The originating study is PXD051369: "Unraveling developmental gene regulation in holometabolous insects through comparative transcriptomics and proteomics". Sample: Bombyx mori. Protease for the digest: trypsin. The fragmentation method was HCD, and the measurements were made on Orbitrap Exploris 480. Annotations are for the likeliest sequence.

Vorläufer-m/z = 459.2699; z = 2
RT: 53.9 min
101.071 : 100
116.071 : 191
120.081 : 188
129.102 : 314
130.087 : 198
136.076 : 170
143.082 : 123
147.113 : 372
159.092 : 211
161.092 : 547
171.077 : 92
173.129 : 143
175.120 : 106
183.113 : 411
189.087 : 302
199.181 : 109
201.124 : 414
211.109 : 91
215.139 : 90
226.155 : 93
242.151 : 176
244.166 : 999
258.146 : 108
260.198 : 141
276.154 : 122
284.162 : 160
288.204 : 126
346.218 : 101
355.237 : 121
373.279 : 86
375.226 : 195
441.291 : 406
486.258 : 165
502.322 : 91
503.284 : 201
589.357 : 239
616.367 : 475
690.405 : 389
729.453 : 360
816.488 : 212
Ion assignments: {"y1 +K": 147.11, "y2 +E": 276.15, "y3 +V": 375.23, "y4 +Q": 503.28, "y5 +L": 616.37, "y6 +L": 729.45, "y7 +S": 816.49, "b2 +TS": 189.09, "y1-H2O": 129.10, "y1-NH3": 130.09, "y2-H2O": 258.15, "y4-NH3": 486.26, "b2-H2O": 171.08, "b3-H2O": 284.16, "a2": 161.09, "int LLQ": 355.24, "Imm-Q": 101.07}
First choice: TSLLQVEK
Confidence: high
Molecular formula: C40H72N10O14 | Monoisotopic mass: 916.5229 Da | Bond coverage: 7 of 7 | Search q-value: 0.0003 | Protein: Protein FAM98A (A0A8R2R9G0) | Location: 272-279 | Species: Bombyx mori | Neutral mass: 916.525 Da | Order taken from the database: none